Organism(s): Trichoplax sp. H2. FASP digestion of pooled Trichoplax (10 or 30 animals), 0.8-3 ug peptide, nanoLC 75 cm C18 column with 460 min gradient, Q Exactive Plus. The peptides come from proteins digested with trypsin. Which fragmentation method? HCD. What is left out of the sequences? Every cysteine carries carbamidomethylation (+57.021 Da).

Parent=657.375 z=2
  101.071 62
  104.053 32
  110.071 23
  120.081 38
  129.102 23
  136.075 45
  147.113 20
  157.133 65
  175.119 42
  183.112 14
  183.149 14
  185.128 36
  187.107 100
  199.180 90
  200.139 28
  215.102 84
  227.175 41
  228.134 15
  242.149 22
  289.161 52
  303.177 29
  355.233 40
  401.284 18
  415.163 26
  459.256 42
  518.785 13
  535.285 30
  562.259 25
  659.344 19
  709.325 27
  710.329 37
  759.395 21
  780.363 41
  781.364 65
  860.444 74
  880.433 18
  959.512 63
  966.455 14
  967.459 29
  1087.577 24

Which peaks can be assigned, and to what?
| m/z | ion |
|---|---|
| 101.071 | imm Q |
| 175.119 | y1 |
| 199.180 | a2 |
| 227.175 | b2 |
| 355.233 | b3 |
| 401.284 | y3 |
| 535.285 | y9-H2O++ |
| 759.395 | y6 |
| 860.444 | y7 |
| 959.512 | y8 |
| 1087.577 | y9 |

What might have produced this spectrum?
LLQVTNEDLIR
Match confidence: very high, 99%

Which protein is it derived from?
Uncharacterized protein (TRIADDRAFT_56846, B3RWR1, Trichoplax adhaerens), residues 104 to 114 (shared; other genes: 1).

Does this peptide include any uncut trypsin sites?
Zero missed sites.